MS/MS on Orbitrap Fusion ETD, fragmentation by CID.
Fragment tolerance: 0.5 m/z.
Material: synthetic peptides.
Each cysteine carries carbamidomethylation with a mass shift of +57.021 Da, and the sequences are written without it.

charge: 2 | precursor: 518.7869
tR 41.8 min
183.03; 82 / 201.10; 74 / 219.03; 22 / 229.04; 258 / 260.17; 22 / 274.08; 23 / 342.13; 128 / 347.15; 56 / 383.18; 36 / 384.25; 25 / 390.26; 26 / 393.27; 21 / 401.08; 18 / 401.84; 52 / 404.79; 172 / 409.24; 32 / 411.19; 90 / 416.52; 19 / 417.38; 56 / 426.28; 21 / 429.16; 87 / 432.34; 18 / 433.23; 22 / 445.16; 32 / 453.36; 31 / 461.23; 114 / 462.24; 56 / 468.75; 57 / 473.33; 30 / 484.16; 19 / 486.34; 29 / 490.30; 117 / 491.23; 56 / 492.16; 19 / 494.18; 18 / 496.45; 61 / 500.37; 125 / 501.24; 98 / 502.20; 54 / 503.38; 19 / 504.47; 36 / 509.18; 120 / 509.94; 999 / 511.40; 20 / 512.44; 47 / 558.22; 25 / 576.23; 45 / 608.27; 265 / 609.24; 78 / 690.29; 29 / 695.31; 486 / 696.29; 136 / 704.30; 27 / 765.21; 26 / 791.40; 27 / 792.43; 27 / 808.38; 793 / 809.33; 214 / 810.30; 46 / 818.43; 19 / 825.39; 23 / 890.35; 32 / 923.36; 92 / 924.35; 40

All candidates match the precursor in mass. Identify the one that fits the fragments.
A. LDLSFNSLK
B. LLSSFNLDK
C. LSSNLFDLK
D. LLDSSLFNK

Choice A (LDLSFNSLK). b and y ions matched to peaks: 15 for A, 5 for B, 6 for C and 8 for D.

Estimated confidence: firm
Fragment ions:
a2	201.10
b2	229.04
y2	260.17
b3	342.13
y3	347.15
y7^2	404.79
b4-H2O	411.19
b4	429.16
y4	461.23
parent-H2O^2	509.94
b5-H2O	558.22
b5	576.23
y5	608.27
y5 iso1	609.24
b6	690.29
y6	695.31
y6 iso1	696.29
y7-NH3	791.40
y7	808.38
y7 iso1	809.33
b8	890.35
y8	923.36
y8 iso1	924.35